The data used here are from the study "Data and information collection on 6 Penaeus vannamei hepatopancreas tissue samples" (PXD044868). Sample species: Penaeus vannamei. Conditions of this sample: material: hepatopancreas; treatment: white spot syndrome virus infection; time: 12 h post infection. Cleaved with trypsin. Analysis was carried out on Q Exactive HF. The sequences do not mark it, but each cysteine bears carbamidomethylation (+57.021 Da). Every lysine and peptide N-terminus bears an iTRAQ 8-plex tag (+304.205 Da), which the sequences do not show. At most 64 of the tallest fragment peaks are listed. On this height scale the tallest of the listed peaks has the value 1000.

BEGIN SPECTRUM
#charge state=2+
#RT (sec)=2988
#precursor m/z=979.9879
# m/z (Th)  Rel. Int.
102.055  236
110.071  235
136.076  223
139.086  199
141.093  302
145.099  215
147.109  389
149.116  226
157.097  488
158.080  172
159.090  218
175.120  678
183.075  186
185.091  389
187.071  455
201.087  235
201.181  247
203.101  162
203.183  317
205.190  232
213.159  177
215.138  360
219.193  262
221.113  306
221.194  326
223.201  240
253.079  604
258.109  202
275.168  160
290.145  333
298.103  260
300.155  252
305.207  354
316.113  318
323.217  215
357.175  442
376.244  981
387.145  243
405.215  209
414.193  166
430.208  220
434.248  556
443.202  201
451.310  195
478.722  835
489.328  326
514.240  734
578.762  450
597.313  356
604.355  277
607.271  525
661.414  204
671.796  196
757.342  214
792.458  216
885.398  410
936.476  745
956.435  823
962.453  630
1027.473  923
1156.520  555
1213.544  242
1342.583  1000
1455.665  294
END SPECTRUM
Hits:
1. EYCQAAEGELVAITT: 0.99
Share of listed intensity explained: 34% | Bond coverage: 11 of 14
Peak labels: 1342.583 = b9 | 1027.473 = b6 | 956.435 = b5 | 434.248 = b1 | 1156.520 = b7 | 885.398 = b4 | 597.313 = b2 | 305.207 = intact tag | 316.113 = int. EGE | 221.113 = y2 | 1455.665 = b10 | 298.103 = int. EGE-H2O | 300.155 = int. GEL | 387.145 = int. AEGE | 1213.544 = b8 | 102.055 = y1-H2O | 136.076 = immonium Y | 757.342 = b3 | 258.109 = int. AEG | 203.101 = y2-H2O